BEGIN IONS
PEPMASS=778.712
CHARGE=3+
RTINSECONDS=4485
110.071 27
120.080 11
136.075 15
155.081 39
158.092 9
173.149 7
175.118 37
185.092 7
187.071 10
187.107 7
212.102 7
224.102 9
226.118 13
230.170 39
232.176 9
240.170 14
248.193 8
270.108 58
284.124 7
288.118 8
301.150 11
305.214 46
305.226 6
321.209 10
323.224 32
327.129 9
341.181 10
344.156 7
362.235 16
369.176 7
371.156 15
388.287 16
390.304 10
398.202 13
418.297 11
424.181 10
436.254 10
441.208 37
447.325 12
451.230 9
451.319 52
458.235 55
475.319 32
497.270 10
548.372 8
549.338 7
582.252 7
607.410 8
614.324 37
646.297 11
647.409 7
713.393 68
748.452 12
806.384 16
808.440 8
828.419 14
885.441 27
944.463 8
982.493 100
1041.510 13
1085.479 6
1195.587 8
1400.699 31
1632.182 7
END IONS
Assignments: 175.118 y(1) | 458.235 y(4) | 614.324 y(6) | 713.393 y(7) | 828.419 y(8) | 885.441 y(9) | 982.493 y(10) | 288.118 b(3) | 1085.479 b(12) | 158.092 y(1)-NH3 | 344.156 y(3)-NH3 | 441.208 y(4)-NH3 | 270.108 b(3)-H2O | 226.118 internal AGP | 284.124 internal GEP | 369.176 internal PGDV | 371.156 internal PSGE
Candidate: TGELGEAGPSGEPGIPGDVGVPGER, probability 90%
Modifications: none; Explained intensity: 42%; Bond coverage: 9 of 24; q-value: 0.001; Taxon: Mus musculus; Order not shown by the fragments: T1-E3, L4-E12, P13-I15, G20-V21, P22-E24

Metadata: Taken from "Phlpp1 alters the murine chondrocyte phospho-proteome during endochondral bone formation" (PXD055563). Species sampled: Mus musculus. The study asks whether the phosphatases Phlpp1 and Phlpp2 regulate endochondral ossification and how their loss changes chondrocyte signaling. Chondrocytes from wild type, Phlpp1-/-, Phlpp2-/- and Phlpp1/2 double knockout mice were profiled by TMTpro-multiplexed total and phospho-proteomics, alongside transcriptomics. Sample conditions: material: chondrocytes; extract: total protein (unenriched); fraction: 01. Cleaved with trypsin. Instrument for these spectra: Orbitrap Fusion Lumos.